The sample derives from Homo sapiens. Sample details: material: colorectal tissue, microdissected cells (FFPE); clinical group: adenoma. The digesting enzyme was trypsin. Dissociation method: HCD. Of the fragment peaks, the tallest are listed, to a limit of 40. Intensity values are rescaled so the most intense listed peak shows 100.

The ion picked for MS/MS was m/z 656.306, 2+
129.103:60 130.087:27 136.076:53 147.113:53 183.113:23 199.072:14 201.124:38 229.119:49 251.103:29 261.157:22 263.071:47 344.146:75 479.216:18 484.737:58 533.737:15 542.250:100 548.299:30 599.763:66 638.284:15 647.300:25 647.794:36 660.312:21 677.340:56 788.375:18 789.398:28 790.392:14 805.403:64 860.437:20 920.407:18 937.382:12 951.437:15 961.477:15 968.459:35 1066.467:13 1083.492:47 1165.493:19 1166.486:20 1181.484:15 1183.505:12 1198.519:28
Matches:
1. LDDYQERMNK, probability 99%
Backbone bonds with an ion: 9 of 9; Species: Homo sapiens; Observed mass: 1310.597 Da; Stretches of unproven order: none
Annotation:
ion	m/z
y8++	542.250
b3	344.146
y9++	599.763
y6	805.403
y1-H2O	129.103
y7++	484.737
y5	677.340
immonium Y	136.076
y1	147.113
b2	229.119
y8	1083.492
a2	201.124
precursor-NH3++	647.794
y7	968.459
y4	548.299
y9	1198.519
y1-NH3	130.087
precursor-H2O++	647.300
y2	261.157
y5-NH3	660.312
b9 iso1	1166.486
b9	1165.493
y6-NH3	788.375
b7	920.407
y8-NH3++	533.737
y9-NH3	1181.484
y7-NH3	951.437
y8-NH3	1066.467